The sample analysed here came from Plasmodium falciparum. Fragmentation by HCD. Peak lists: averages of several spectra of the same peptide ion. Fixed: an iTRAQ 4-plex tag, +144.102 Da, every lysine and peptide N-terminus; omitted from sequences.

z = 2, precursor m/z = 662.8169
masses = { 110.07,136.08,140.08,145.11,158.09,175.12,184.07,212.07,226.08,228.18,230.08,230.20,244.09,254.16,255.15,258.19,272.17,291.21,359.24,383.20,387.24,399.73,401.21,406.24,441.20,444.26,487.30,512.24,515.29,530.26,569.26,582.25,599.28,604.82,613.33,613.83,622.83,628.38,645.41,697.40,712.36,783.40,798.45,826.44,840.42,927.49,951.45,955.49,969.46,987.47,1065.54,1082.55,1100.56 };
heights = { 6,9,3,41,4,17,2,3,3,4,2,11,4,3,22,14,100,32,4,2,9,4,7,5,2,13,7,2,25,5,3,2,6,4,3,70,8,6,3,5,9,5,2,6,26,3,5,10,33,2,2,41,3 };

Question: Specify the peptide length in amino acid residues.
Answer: Length: 10 residues.

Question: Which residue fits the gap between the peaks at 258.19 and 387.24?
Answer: The interval measures 129.05 and matches glutamate (E), residue mass 129.04.

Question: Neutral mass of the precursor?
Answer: Taking the proton mass 1.00728 off the m/z and then multiplying by 2 gives 1323.619 Da.

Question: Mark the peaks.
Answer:
y1 175.12
y2 272.17
y3 401.21
y4 530.26
b1 258.19
b2 387.24
b3 444.26
b4 515.29
b5 628.38
y1-NH3 158.09
y2-H2O 254.16
y2-NH3 255.15
y3-H2O 383.20
y4-H2O 512.24
y5-H3PO4 599.28
y6-H3PO4 712.36
y7-H3PO4 783.40
y8-H3PO4 840.42
y9-H3PO4 969.46
b6-H3PO4 697.40
b7-H3PO4 826.44
b8-H3PO4 955.49
a1 230.20
a2 359.24
a4 487.30
p-H3PO4++ 613.83
whole tag 145.11

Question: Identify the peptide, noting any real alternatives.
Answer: LEGALS(+79.97)EEPR
Certainty: high, 99%

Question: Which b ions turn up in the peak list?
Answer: b1, b2, b3, b4 and b5.

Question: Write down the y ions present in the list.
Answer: y1, y2, y3 and y4.

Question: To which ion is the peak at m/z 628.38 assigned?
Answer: The annotation at m/z 628.38 is b5, which stands for the first 5 residues (LEGAL), charge 1+.